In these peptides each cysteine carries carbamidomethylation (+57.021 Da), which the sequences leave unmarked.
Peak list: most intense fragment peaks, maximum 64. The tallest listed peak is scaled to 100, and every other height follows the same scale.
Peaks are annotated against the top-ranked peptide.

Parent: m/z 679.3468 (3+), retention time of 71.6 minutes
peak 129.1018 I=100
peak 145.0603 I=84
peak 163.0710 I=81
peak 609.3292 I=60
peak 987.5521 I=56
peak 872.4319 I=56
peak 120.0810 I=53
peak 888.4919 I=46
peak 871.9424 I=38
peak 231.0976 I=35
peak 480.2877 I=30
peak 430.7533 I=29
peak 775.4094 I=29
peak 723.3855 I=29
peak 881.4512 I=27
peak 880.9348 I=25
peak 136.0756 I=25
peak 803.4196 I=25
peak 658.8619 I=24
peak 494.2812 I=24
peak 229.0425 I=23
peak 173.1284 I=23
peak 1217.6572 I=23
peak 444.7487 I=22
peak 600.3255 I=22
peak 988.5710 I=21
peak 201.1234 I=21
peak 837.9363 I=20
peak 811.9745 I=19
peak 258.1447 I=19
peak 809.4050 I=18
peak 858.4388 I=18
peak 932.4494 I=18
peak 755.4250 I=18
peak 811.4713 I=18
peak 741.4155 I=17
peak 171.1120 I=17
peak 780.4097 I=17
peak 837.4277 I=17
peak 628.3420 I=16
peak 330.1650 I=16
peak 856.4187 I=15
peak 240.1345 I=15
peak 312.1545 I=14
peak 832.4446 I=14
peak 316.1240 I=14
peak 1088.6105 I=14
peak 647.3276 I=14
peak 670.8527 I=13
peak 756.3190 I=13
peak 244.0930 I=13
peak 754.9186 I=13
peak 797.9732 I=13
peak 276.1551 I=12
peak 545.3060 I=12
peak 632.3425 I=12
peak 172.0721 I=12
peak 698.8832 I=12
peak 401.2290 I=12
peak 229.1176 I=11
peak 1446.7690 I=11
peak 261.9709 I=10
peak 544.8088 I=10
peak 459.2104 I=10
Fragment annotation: [(163.0710, "y2"), (276.1551, "y3"), (628.3420, "b6"), (775.4094, "b7"), (888.4919, "b8"), (444.7487, "b8^2"), (987.5521, "b9"), (494.2812, "b9^2"), (1088.6105, "b10"), (544.8088, "b10^2"), (1217.6572, "b11"), (609.3292, "b11^2"), (658.8619, "b12^2"), (723.3855, "b13^2"), (780.4097, "b14^2"), (837.4277, "b16^2"), (880.9348, "b17^2"), (145.0603, "y2-H2O"), (258.1447, "y3-H2O"), (240.1345, "b2-NH3"), (120.0810, "b2-H2O^2"), (600.3255, "b11-H2O^2"), (871.9424, "b17-H2O^2"), (872.4319, "b17-NH3^2"), (171.1120, "int LG"), (172.0721, "int NG"), (173.1284, "int VT-CO"), (201.1234, "int VT"), (229.1176, "int EV"), (231.0976, "int TE"), (244.0930, "int EN"), (312.1545, "int VTE-H2O"), (316.1240, "int NGGS"), (330.1650, "int VTE"), (459.2104, "int TEVE"), (545.3060, "b10^2 iso1"), (837.9363, "b16^2 iso1")]
Proposed sequence: KQKGADFLVTEVENGGSLGS - very strong
Modifications: none
Theoretical neutral mass: 2035.0222 Da
Matched intensity: 64%
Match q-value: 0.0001
Protein's organism: Homo sapiens
Measured neutral mass: 2035.019 Da

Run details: Sample source (organism): Homo sapiens. The sample: material: frontal cortex; clinical group: Alzheimer's disease. The protein sample was treated with Lys-N for digestion. MS/MS on Orbitrap Eclipse, fragmentation by HCD.